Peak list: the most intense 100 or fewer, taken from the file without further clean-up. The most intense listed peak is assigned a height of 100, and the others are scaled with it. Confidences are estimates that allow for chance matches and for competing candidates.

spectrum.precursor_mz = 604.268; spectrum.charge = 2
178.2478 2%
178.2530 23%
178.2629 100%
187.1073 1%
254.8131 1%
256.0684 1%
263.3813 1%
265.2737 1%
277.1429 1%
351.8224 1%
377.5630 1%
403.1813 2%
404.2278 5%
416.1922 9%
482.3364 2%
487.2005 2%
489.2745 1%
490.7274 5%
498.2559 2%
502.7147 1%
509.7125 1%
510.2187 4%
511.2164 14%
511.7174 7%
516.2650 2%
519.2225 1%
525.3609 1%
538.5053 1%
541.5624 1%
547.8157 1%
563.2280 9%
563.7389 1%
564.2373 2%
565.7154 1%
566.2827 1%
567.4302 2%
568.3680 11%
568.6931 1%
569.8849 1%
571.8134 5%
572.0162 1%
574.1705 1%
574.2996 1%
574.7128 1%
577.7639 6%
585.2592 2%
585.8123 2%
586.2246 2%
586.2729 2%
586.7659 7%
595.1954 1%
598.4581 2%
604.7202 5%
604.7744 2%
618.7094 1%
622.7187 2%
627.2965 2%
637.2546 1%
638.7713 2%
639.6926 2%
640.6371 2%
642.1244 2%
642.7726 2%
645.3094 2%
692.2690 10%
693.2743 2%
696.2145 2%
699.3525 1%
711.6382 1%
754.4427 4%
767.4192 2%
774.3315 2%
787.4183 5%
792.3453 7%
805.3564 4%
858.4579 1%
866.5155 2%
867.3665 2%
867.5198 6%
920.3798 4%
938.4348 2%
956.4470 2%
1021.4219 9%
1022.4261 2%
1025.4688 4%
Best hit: SVTDLEM[Oxidation]PHY - 0.99
Modifications: oxidation on M7; Matched intensity: 25%; Bond coverage: 6 of 9; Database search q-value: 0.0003; Neutral mass: 1206.521 Da; Residues whose order the peaks leave open: S1-V2, P8-Y10
Peak labels: 187.1073 (b2), 403.1813 (b4), 416.1922 (y3), 498.2559 (b5-H2O), 511.2164 (y8²⁺), 511.7174 (y8²⁺+i), 516.2650 (b5), 563.2280 (y4), 627.2965 (b6-H2O), 645.3094 (b6), 692.2690 (y5), 693.2743 (y5+i), 774.3315 (b7-H2O), 792.3453 (b7), 805.3564 (y6), 920.3798 (y7), 1021.4219 (y8), 1022.4261 (y8+i)

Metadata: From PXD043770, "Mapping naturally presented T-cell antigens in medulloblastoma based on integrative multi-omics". organism=Homo sapiens. Proteolytic digestion was not part of the sample preparation. MS instrument: Orbitrap Fusion Lumos | fragmentation: CID.